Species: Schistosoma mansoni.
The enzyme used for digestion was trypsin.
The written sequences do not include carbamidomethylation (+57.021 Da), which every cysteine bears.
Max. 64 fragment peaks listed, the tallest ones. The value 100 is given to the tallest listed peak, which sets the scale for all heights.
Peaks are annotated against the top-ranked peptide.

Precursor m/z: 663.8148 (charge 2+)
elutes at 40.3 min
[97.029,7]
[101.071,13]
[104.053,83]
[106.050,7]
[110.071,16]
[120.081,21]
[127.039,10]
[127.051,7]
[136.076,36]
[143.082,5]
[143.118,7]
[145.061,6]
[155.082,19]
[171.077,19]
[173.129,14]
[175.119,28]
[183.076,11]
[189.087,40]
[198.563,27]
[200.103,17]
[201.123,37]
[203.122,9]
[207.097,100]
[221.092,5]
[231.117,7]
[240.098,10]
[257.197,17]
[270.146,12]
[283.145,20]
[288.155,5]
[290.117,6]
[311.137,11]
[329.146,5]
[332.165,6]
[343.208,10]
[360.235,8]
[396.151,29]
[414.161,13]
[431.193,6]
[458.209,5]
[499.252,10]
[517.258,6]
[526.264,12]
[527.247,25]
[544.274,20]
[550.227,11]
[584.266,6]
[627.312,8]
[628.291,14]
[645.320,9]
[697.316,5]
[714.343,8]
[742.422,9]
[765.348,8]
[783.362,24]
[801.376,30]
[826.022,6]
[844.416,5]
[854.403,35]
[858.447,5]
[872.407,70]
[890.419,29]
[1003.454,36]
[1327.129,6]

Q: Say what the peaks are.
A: a1 (101.071) | M immonium (104.053) | y1 (106.050) | int(SG-H2O) (127.051) | int(SG) (145.061) | int(VT-CO) (173.129) | b2-NH3 (183.076) | y2-H2O (189.087) | b2 (200.103) | int(VT) (201.123) | int(MV-CO) (203.122) | y2 (207.097) | int(MV) (231.117) | y3-H2O (288.155) | int(SAM) (290.117) | int(MVT) (332.165) | b5-NH3 (414.161) | b5 (431.193) | b6-H2O (526.264) | b6-NH3 (527.247) | b6 (544.274) | b7-H2O (627.312) | b7-NH3 (628.291) | b7 (645.320) | b8-H2O (714.343) | y8-H2O (765.348) | y8 (783.362) | b9-H2O (801.376) | b10-H2O (872.407) | b10 (890.419) | b11-H2O (1003.454)

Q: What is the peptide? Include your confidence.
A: QASSGITSSAMVTS
Chance of being right: 99%

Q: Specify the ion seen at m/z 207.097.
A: m/z: 207.097 | Ion: y2 | Description: the last 2 residues (TS), charge 1+